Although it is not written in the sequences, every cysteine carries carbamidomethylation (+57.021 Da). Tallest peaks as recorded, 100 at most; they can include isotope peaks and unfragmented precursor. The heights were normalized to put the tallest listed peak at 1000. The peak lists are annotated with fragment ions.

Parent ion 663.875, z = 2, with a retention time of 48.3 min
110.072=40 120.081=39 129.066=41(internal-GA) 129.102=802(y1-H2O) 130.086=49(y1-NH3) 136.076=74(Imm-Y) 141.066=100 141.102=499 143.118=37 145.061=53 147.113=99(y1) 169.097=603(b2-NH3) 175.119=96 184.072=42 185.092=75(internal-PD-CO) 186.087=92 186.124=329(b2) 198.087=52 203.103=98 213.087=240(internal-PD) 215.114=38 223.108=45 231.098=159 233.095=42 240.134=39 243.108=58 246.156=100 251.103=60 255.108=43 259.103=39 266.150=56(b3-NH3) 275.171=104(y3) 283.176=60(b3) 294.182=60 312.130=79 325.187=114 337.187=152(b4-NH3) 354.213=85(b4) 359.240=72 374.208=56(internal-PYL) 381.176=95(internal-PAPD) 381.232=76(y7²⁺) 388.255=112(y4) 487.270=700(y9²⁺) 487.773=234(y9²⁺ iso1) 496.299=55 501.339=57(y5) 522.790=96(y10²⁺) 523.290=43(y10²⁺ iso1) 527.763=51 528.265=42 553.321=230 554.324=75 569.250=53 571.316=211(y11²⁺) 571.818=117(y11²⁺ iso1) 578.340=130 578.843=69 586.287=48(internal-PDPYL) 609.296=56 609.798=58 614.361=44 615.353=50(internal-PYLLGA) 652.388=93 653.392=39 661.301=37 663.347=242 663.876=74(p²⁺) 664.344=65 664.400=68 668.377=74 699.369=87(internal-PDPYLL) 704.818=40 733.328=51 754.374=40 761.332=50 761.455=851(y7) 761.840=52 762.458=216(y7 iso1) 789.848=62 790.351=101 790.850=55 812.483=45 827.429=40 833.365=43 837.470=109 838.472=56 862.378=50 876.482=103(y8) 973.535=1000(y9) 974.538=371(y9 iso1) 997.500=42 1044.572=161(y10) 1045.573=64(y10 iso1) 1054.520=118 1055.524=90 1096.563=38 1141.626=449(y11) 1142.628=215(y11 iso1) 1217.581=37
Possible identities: {"GKPAPDPYLLGAK": 0.99}
Chemical formula: C62H99N15O17 | Matched intensity: 64% | Protein: Phosphatase (A0A0F7SPR5)

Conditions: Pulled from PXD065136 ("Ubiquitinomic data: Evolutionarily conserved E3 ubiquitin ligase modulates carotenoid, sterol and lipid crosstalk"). Sampled organism(s): Phaffia rhodozyma. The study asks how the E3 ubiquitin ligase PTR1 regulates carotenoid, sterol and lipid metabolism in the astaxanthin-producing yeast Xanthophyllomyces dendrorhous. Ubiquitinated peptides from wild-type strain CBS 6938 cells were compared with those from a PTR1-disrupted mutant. Experimental condition: strain: CBS 6938; genotype: wild type; material: cells; time: 12 h culture; extract: K-ε-GG ubiquitin remnant peptide enrichment. The digestion used trypsin. Which instrument and fragmentation? Q Exactive HF-X and HCD.